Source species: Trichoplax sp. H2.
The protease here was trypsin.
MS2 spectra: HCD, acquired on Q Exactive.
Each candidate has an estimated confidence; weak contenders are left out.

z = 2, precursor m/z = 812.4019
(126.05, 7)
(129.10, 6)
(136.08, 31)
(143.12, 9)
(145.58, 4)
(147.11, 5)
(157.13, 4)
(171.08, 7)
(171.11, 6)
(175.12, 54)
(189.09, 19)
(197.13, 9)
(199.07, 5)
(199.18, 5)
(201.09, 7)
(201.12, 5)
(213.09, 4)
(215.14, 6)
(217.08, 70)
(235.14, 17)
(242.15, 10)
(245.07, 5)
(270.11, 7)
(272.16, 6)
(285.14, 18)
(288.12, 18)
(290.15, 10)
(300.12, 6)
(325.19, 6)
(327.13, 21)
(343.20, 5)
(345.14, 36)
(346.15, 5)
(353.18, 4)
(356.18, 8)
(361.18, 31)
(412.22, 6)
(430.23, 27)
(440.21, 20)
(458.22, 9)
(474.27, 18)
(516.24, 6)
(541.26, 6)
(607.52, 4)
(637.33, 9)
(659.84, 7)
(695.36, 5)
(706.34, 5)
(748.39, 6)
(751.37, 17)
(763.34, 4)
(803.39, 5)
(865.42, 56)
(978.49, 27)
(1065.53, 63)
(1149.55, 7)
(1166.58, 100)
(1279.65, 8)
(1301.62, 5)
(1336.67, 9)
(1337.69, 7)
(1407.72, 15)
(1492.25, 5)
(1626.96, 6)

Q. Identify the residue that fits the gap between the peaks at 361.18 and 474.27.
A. The gap is 113.09, which matches leucine or isoleucine (L/I), residue mass 113.08.

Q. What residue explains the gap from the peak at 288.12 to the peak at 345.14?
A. A gap of 57.02 fits glycine (G), residue mass 57.02.

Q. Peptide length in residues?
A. Residue count: 15.

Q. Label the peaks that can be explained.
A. 136.08 immonium Y; 143.12 internal GL-CO; 171.11 internal GL; 175.12 y1; 189.09 a2; 197.13 internal LT-H2O; 199.07 b2-H2O; 201.09 internal EA; 201.12 internal SL; 215.14 internal LT; 217.08 b2; 242.15 internal AGL; 270.11 b3-H2O; 272.16 internal GLT; 288.12 b3; 290.15 y2; 327.13 b4-H2O; 343.20 internal AGLT; 345.14 b4; 361.18 y3; 430.23 a5; 440.21 b5-H2O; 458.22 b5; 474.27 y4; 541.26 b6-H2O; 637.33 y5; 659.84 y12-H2O++; 695.36 y13-H2O++; 751.37 y6; 803.39 parent-H2O++; 865.42 y7; 978.49 y8; 1065.53 y9; 1149.55 y10-NH3; 1166.58 y10; 1279.65 y11; 1336.67 y12; 1407.72 y13

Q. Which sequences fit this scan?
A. SEAGLTSLNNYLADR - near certain

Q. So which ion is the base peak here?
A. The ion y10 accounts for m/z 1166.58: the last 10 residues (TSLNNYLADR), charge 1+.

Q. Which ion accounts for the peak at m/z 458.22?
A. Peak at m/z 458.22, assigned b5: the first 5 residues (SEAGL), charge 1+.